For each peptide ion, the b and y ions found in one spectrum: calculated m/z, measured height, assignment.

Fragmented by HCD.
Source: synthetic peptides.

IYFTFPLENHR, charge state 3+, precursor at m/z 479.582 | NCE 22
156.5926 1 y2 2+
175.1190 12 y1
213.6140 5 y3 2+
277.1547 270 b2
312.1779 9 y2
334.6774 3 y5 2+
383.2037 297 y6 2+
424.2231 16 b3
426.2208 32 y3
456.7379 305 y7 2+
507.2618 179 y8 2+
525.2708 8 b4
555.2634 52 y4
580.7960 999 y9 2+
662.3276 304 y10 2+
668.3475 30 y5
672.3392 9 b5
765.4002 289 y6
769.3920 4 b6
882.4760 1 b7
912.4686 48 y7
1013.5163 25 y8
1160.5847 1 y9

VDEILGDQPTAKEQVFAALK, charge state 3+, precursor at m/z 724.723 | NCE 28
147.1128 172 y1
215.1026 376 b2
260.1969 92 y2
331.2340 51 y3
344.1452 683 b3
457.2293 300 b4
570.3134 106 b5
651.8745 199 y12 2+
773.4172 126 y14 2+
801.9279 999 y15 2+
858.4700 886 y16 2+
915.0120 206 y17 2+
979.5333 283 y18 2+
1037.0468 216 y19 2+
1302.7416 94 y12

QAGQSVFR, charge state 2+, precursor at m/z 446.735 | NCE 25
175.1190 198 y1
200.1030 152 b2
254.6475 3 y4 2+
257.1244 307 b3
318.6768 33 y5 2+
322.1874 636 y2
347.1876 31 y6 2+
382.7061 10 y7 2+
385.1830 11 b4
421.2558 300 y3
472.2150 2 b5
508.2878 999 y4
571.2834 2 b6
636.3464 82 y5
693.3679 603 y6
718.3519 5 b7
764.4050 146 y7

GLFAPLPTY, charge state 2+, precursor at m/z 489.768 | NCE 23
171.1128 371 b2
182.0812 999 y1
283.1288 125 y2
318.1812 633 b3
380.1816 991 y3
389.2183 315 b4
486.2711 109 b5
493.2657 71 y4
590.3184 570 y5
599.3552 372 b6
661.3555 299 y6
696.4079 47 b7
797.4556 426 b8
808.4240 182 y7

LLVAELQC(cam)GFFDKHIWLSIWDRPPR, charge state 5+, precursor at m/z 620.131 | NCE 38
175.1190 290 y1
227.1754 999 b2
263.1664 663 y4 2+
272.1717 131 y2
369.2245 495 y3
513.7776 151 y8 2+
525.3256 625 y4
525.9563 179 y12 3+
568.6546 166 y13 3+
570.3196 213 y9 2+
663.3593 715 y10 2+
705.0425 205 y16 3+
719.9013 746 y11 2+
724.0497 245 y17 3+
777.3932 390 y18 3+
788.4308 836 y12 2+
826.4318 281 y6
852.4783 643 y13 2+
909.9918 363 y14 2+
957.4902 151 y23 3+
983.5259 469 y15 2+
984.5182 171 b9
1085.5709 431 y17 2+
1165.5862 212 y18 2+

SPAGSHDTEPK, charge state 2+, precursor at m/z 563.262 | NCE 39
147.1128 288 y1
185.0921 457 b2
244.1656 999 y2
256.1292 102 b3
471.2198 94 y9 2+
474.2558 132 y4
519.7462 267 y10 2+
589.2828 122 y5
652.2686 111 b7
726.3417 108 y6
870.3952 349 y8
882.3588 158 b9
941.4323 402 y9

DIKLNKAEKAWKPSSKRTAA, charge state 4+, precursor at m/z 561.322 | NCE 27
161.0921 80 y2
229.1183 150 b2
392.2398 40 b7 2+
409.2299 332 y8 2+
444.2578 81 y12 3+
456.7611 34 b8 2+
475.9453 87 b12 3+
510.9511 182 y14 3+
566.3171 120 y10 2+
566.3176 120 b15 3+
591.6637 143 y16 3+
601.8356 238 y11 2+
629.3584 637 y17 3+
649.3668 50 b11 2+
665.8831 83 y12 2+
672.0567 999 y18 3+
713.4142 184 b12 2+
720.3999 92 y7
730.4044 174 y13 2+
817.4526 175 y8

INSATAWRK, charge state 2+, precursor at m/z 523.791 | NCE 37
147.1128 50 y1
228.1343 399 b2
280.6688 14 y4 2+
303.2139 79 y2
315.1663 122 b3
331.1927 74 y5 2+
366.7112 49 y6 2+
386.2034 7 b4
410.2272 95 y7 2+
450.7379 9 b8 2+
467.2487 120 y8 2+
489.2932 189 y3
560.3303 337 y4
661.3780 759 y5
732.4152 411 y6
819.4471 999 y7
900.4686 16 b8
933.4901 547 y8

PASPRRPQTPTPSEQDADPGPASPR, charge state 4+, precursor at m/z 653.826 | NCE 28
264.1505 154 y5 2+
272.1717 48 y2
341.1876 999 y7 2+
359.2037 42 y3
398.7010 131 y8 2+
501.5952 46 b14 3+
527.2936 200 y5
582.6237 341 b16 3+
584.3151 214 y6
595.3254 258 b11 2+
606.3027 78 b17 3+
644.6450 160 b18 3+
681.3679 885 y7
687.3679 219 b13 2+
751.8892 428 b14 2+
796.3948 160 y8
815.9185 157 b15 2+
873.4319 222 b16 2+
908.9504 162 b17 2+
966.4639 917 b18 2+

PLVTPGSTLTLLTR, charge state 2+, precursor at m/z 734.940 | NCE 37
175.1190 81 y1
211.1441 711 b2
276.1666 31 y2
310.2125 210 b3
389.2507 30 y3
411.2602 70 b4
502.3347 31 y4
529.8138 61 y10 2+
580.3377 17 y11 2+
603.3824 56 y5
652.3665 24 b7
716.4665 30 y6
817.5142 45 y7
866.4982 7 b9
904.5462 57 y8
961.5677 142 y9
1058.6205 999 y10
1159.6681 257 y11
1258.7366 200 y12
1371.8206 22 y13

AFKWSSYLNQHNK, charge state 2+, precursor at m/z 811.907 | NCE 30
147.1128 56 y1
219.1128 121 b2
261.1557 286 y2
347.2078 125 b3
398.2146 450 y3
533.2871 517 b4
620.3191 149 b5
638.8071 179 y10 2+
640.3162 353 y5
702.8546 625 y11 2+
753.4002 333 y6
776.3888 121 y12 2+
916.4636 332 y7
1003.4955 509 y8
1090.5276 972 y9
1276.6069 999 y10
1404.7019 171 y11